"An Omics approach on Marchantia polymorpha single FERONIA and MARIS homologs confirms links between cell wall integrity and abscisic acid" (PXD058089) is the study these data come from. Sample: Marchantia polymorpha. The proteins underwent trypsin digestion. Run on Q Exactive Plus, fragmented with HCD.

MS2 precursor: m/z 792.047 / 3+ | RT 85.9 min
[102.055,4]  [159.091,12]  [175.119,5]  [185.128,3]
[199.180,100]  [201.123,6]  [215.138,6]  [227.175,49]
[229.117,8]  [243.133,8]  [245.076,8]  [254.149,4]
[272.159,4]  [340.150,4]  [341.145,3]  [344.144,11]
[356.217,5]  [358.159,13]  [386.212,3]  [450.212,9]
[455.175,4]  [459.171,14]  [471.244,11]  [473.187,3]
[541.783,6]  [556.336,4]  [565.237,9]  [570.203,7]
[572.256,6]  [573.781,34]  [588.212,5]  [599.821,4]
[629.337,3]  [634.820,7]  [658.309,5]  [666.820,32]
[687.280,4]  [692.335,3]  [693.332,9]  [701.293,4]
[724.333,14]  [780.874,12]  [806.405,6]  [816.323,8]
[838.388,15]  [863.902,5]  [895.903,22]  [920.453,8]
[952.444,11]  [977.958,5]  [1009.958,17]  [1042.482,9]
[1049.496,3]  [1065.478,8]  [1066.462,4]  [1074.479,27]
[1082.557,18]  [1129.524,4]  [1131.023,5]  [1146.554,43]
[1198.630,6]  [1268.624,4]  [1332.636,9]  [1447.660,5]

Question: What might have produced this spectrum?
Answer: LLEDLDDLDWPENIKDM(ox)QR
Est. probability: 99%

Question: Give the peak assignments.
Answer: {"175.119": "y1", "450.212": "y3", "565.237": "y4", "693.332": "y5", "920.453": "y7", "1049.496": "y8", "1146.554": "y9", "573.781": "y9++", "1332.636": "y10", "666.820": "y10++", "1447.660": "y11", "724.333": "y11++", "780.874": "y12++", "838.388": "y13++", "895.903": "y14++", "952.444": "y15++", "1009.958": "y16++", "1074.479": "y17++", "1131.023": "y18++", "227.175": "b2", "356.217": "b3", "471.244": "b4", "1042.482": "b9", "386.212": "y3-CH4SO", "629.337": "y5-CH4SO", "1082.557": "y9-CH4SO", "1129.524": "y9-NH3", "541.783": "y9-CH4SO++", "634.820": "y10-CH4SO++", "658.309": "y10-NH3++", "692.335": "y11-CH4SO++", "863.902": "y14-CH4SO++", "977.958": "y16-CH4SO++", "1065.478": "y17-H2O++", "199.180": "a2", "201.123": "internal-DL-CO", "215.138": "internal-LE-CO", "229.117": "internal-DL", "243.133": "internal-LE", "245.076": "internal-ED", "340.150": "internal-LED-H2O", "341.145": "internal-PEN", "344.144": "internal-DLD", "358.159": "internal-LED", "459.171": "internal-DLDD", "473.187": "internal-EDLD", "102.055": "imm(E)", "159.091": "imm(W)"}

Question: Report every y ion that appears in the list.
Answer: y1, y3, y4, y5, y7, y8, y9, y10, y11, y12, y13, y14, y15, y16, y17 and y18.

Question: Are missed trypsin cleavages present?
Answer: 1 (after K15).

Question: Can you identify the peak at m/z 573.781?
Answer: m/z 573.781 = y9++; the last 9 residues (PENIKDMQR), charge 2+.